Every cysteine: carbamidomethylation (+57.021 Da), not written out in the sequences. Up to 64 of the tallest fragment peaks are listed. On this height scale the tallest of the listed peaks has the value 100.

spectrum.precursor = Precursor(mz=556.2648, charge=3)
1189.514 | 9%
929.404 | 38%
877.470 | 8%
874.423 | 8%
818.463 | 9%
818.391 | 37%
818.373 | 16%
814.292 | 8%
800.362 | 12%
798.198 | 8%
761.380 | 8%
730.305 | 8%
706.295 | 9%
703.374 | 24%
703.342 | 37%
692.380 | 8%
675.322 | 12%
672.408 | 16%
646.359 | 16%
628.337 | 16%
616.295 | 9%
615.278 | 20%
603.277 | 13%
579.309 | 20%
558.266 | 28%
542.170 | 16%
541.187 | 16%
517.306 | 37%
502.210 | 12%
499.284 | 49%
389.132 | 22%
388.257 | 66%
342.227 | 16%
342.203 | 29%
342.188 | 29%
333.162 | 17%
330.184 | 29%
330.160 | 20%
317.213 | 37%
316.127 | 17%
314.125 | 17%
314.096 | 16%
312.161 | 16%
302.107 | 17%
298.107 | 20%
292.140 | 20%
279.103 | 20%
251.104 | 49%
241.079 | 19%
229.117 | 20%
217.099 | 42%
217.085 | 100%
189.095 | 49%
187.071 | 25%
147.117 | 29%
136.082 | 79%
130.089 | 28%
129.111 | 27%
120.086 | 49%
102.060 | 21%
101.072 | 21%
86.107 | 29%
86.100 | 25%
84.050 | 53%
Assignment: SEILDYQDGEEAGIK
Match confidence: very high
PTMs: none
Precursor mass error: -0.5 ppm
Matched intensity: 44%
Protein: Peptide chain release factor 2 (prfB, P55999)
Protein positions: 162-176
Precursor neutral mass: 1665.773 Da
Order not fixed by the main ion series: S1-E2, L4-D5, Y6-Q7, G13-I14
Peak identities:
147.117 y1
317.213 y3
388.257 y4
517.306 y5
646.359 y6
703.374 y7
818.391 y8
217.085 b2
330.160 b3
558.266 b5
130.089 y1-NH3
499.284 y5-H2O
628.337 y6-H2O
800.362 y8-H2O
929.404 y9-NH3
312.161 b3-H2O
703.342 b6-H2O
189.095 a2
342.203 int ILD
86.100 L/I immonium
101.072 Q immonium

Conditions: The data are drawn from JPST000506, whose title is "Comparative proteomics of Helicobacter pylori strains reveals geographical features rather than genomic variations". Sample conditions: organism: Helicobacter pylori. The proteins were cleaved with trypsin.